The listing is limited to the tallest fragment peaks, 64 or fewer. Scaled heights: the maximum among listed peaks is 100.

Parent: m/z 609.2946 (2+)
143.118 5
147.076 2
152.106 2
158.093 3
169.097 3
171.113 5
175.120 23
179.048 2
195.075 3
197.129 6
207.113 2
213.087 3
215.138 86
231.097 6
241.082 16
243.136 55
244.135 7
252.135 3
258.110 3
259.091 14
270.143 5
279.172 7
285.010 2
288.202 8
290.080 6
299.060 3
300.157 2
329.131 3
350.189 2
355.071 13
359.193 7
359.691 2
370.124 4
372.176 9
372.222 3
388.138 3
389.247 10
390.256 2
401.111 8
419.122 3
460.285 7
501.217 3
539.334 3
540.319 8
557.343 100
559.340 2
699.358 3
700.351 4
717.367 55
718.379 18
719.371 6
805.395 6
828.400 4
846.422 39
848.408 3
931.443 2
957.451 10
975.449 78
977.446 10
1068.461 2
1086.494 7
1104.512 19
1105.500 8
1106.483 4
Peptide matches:
#1 LEEEC(cam)PATLR (confidence 0.99)
PTMs: carbamidomethylation on C5 | Chemical formula: C50H84N14O19S | Monoisotopic mass: 1216.5758 Da | Mass error: -0.9 ppm | Bonds covered: 9 of 9 | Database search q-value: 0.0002 | Taxon: Homo sapiens | Observed mass: 1216.575 Da | Specificity: one end was not made by the enzyme | Residues the ladder does not order: none
Marked peaks:
- 175.120: y1
- 288.202: y2
- 389.247: y3
- 460.285: y4
- 557.343: y5
- 279.172: y5++
- 717.367: y6
- 359.193: y6++
- 846.422: y7
- 975.449: y8
- 1104.512: y9
- 243.136: b2
- 372.176: b3
- 501.217: b4
- 158.093: y1-NH3
- 372.222: y3-NH3
- 539.334: y5-H2O
- 540.319: y5-NH3
- 699.358: y6-H2O
- 700.351: y6-NH3
- 350.189: y6-H2O++
- 828.400: y7-H2O
- 957.451: y8-H2O
- 1086.494: y9-H2O
- 215.138: a2
- 169.097: int PA
- 231.097: int EE-CO
- 241.082: int EE-H2O
- 252.135: int PAT-H2O
- 259.091: int EE
- 270.143: int PAT
- 290.080: int EC(cam)
- 401.111: int EEC(cam)-H2O
- 419.122: int EEC(cam)

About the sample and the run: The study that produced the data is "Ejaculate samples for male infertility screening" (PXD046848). Biological source: Homo sapiens. The study compares the proteome of whole ejaculate with the proteomes of seminal plasma and spermatozoa separated from the same ejaculate. The aim is to judge whether ejaculate can serve as a simple specimen for protein markers of male fertility. Semen came from three healthy normozoospermic fertile donors; each fraction was measured by label-free shotgun proteomics with technical replicate injections. Recorded for this sample: material: seminal plasma; clinical group: healthy normozoospermic fertile. Proteins were digested with trypsin. The instrument was Q Exactive HF.